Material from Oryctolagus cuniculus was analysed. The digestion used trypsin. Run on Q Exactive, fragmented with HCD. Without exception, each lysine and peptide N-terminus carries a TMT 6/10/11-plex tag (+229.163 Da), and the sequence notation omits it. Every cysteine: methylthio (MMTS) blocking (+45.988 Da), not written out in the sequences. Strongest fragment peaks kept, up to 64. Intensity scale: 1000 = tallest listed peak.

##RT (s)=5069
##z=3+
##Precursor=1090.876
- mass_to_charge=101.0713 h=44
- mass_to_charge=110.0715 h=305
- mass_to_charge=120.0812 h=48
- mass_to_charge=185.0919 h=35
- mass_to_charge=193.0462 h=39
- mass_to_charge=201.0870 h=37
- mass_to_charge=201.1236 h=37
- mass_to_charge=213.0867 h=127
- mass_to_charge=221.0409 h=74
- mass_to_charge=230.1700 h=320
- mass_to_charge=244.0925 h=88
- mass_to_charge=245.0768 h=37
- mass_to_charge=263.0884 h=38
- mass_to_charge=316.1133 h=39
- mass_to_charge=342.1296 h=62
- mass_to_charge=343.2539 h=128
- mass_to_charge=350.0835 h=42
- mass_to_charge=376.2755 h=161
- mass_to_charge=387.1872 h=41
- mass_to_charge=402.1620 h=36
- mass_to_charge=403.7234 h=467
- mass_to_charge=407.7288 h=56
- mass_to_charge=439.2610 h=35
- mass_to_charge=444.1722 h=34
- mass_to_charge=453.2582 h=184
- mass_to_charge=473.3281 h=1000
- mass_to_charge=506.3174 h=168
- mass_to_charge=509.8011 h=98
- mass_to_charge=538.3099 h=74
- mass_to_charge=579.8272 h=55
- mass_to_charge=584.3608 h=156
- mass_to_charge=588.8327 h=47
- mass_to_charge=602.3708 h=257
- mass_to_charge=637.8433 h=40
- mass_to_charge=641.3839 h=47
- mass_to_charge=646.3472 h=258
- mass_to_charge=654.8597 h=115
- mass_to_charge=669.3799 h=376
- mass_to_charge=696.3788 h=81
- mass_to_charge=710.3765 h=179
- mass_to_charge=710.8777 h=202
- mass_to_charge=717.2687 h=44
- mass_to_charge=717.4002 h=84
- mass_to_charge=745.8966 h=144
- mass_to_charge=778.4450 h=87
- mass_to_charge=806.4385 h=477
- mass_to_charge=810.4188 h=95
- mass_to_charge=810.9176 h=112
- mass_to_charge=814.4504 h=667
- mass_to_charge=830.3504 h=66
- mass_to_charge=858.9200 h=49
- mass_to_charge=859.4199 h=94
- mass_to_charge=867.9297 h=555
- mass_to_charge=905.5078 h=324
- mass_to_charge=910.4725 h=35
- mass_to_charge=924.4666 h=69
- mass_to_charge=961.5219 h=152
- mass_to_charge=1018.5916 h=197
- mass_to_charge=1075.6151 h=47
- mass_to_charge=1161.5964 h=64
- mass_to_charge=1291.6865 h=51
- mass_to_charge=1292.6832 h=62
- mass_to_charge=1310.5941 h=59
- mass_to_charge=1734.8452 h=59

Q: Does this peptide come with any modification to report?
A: Modifications to report: none.

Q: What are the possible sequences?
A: LYYHVLGTDQAEDILCAEFPDEPK [very high]

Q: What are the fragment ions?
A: 101.07 is Imm-Q, 110.07 is Imm-H, 120.08 is Imm-F, 185.09 is int PD-CO, 193.05 is int CA-CO, 201.09 is int AE, 213.09 is int PD, 221.04 is int CA, 230.17 is cleaved tag, 244.09 is int DQ, 245.08 is int ED, 263.09 is int LC, 316.11 is int AED, 342.13 is int PDE, 343.25 is b1, 350.08 is int CAE, 376.28 is y1, 387.19 is int LGTD, 402.16 is int GTDQ, 403.72 is b4++, 407.73 is y5++, 444.17 is int DQAE, 453.26 is b5++, 473.33 is y2, 506.32 is b2, 509.80 is b6++, 538.31 is b7++, 579.83 is b8-H2O++, 584.36 is y3-H2O, 588.83 is b8++, 602.37 is y3, 641.38 is a3, 646.35 is b9++, 669.38 is b3, 710.38 is b10++, 710.88 is b10++ isotope, 717.40 is y4, 745.90 is b11++, 778.45 is a4, 806.44 is b4, 810.42 is b12++, 810.92 is b12++ isotope, 814.45 is y5, 858.92 is b13-H2O++, 859.42 is b13-NH3++, 867.93 is b13++, 905.51 is b5, 924.47 is b14++, 961.52 is y6, 1018.59 is b6, 1075.62 is b7, 1161.60 is y8, 1291.69 is b9, 1292.68 is b9 isotope, 1310.59 is y9, 1734.85 is b13

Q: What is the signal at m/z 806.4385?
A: What appears at m/z 806.4385 is b4, namely the first 4 residues (LYYH), charge 1+.

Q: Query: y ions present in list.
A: y1, y2, y3, y4, y5, y6, y8 and y9.

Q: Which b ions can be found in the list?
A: b1, b2, b3, b4, b5, b6, b7, b8, b9, b10, b11, b12, b13 and b14.